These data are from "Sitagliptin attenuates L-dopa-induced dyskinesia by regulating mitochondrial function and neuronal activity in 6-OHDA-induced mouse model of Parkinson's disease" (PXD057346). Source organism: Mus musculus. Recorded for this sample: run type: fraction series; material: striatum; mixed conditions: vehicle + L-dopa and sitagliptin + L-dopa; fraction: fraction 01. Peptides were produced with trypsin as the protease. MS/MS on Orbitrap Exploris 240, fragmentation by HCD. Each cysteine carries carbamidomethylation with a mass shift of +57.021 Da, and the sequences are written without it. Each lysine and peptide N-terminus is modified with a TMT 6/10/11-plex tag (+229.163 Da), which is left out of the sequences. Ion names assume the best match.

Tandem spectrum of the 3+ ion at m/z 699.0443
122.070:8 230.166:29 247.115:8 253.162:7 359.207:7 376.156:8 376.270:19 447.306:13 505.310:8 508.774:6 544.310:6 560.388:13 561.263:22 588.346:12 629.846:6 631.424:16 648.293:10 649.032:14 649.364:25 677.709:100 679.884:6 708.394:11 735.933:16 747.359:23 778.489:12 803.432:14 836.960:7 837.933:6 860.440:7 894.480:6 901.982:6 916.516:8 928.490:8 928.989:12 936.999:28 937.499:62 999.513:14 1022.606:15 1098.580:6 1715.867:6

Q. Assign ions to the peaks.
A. 376.270 is y1 +K; 505.310 is y2 +E; 253.162 is y2++; 359.207 is b1 +E; 561.263 is b3 +SD; 648.293 is b4 +S; 747.359 is b5 +V; 860.440 is b6 +L; 508.774 is b7++ +R; 588.346 is y3-CH4SO; 803.432 is y5-CH4SO; 916.516 is y6-CH4SO; 999.513 is b7-NH3; 1098.580 is b8-NH3; 649.364 is b10-H2O++; 677.709 is prec-CH4SO+++; 230.166 is whole tag

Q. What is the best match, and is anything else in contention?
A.
1) ESDSVLRVLSQM[Oxidation]EK [99%]

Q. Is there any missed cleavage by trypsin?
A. The count is 1, after R7.

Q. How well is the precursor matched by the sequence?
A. Computed m/z 699.0538, giving -13.6 ppm error.

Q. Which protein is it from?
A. Aspartate aminotransferase, cytoplasmic (Got1, P05201), residues 277 to 290.

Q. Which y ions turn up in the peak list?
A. y1 and y2.